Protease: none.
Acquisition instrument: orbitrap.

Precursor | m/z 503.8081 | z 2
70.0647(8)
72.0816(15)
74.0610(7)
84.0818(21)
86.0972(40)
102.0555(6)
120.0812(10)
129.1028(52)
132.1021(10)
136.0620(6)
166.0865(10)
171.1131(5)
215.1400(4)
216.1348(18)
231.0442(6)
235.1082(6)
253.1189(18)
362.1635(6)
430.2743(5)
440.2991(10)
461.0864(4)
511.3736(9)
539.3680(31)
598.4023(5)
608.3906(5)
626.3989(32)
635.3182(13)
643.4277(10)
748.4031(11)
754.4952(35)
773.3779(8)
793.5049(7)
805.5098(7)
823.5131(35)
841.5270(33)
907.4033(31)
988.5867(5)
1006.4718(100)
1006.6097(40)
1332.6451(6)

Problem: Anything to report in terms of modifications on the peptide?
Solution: No.

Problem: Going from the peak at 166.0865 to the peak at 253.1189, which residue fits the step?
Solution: The match is serine (S): gap 87.0324, residue mass 87.0320.

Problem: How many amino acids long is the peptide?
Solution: Peptide length = 9 residues.

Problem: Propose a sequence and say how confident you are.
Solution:
1) RVAIVSKSF (99%)

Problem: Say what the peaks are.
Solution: imm. L/I at 86.10 | prec at 1006.61 | b7 at 754.50 | b8-H2O at 823.51 | b8 at 841.53 | b6 at 626.40 | b5 at 539.37 | imm. K-NH3 at 84.08 | y2 at 253.12 | internal SK at 216.13 | imm. V at 72.08 | y1 at 166.09 | imm. F at 120.08 | b4 at 440.30 | a5 at 511.37 | y2-H2O at 235.11 | a6 at 598.40 | internal VA at 171.11 | b6-H2O at 608.39

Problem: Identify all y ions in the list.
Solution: y1 and y2.

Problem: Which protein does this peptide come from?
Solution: Insulin-degrading enzyme (IDE, P14735), residues 477 to 485.

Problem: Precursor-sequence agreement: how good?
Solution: Calculation gives m/z 503.8058, hence an error of +4.5 ppm.